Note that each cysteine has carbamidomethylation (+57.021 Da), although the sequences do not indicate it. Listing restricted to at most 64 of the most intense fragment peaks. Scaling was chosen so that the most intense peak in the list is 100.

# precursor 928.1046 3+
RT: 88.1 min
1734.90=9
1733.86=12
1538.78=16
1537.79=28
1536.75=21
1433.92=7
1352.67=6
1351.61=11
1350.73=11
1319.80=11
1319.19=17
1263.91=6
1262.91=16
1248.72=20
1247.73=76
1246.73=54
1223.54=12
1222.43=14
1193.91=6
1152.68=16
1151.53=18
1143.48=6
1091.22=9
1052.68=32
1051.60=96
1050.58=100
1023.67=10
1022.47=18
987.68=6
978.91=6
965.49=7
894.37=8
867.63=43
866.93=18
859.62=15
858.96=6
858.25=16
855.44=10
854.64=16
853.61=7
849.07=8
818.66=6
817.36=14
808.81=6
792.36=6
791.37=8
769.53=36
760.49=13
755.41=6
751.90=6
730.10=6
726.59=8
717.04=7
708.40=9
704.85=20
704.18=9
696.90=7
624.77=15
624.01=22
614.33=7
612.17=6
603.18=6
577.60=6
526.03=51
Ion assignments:
1050.58 → y9
1246.73 → y11
526.03 → y9^2+
624.01 → y11^2+
1536.75 → b13
1022.47 → b8
866.93 → b15^2+
1151.53 → b9
1152.68 → b9 13C
854.64 → y7
817.36 → b14^2+
1222.43 → b10
1223.54 → b10 13C
1350.73 → b11
1351.61 → b11 13C
704.18 → b12^2+
717.04 → y13^2+
Likeliest peptide: DARSWNEYEAQGEPVPVEQVTHLQ
ID confidence: 99%
Chemical formula: C121H180N34O42; Precursor mass error: -2.7 ppm; Matched intensity: 37%; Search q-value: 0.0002; Species: Schizosaccharomyces pombe; Order not shown by the fragments: D1-Y8, P16-V17, E18-Q24

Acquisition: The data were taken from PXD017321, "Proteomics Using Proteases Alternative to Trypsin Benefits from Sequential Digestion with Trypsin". The sample was obtained from Schizosaccharomyces pombe OY26. Sample details: strain: oy26; material: whole cell lysate; extract: in-gel digest with AspN. Protein digestion was performed with Asp-N. Tandem mass spectra were obtained on LTQ Orbitrap Elite by means of CID fragmentation. The fragment scans are low resolution (about ±0.5 m/z).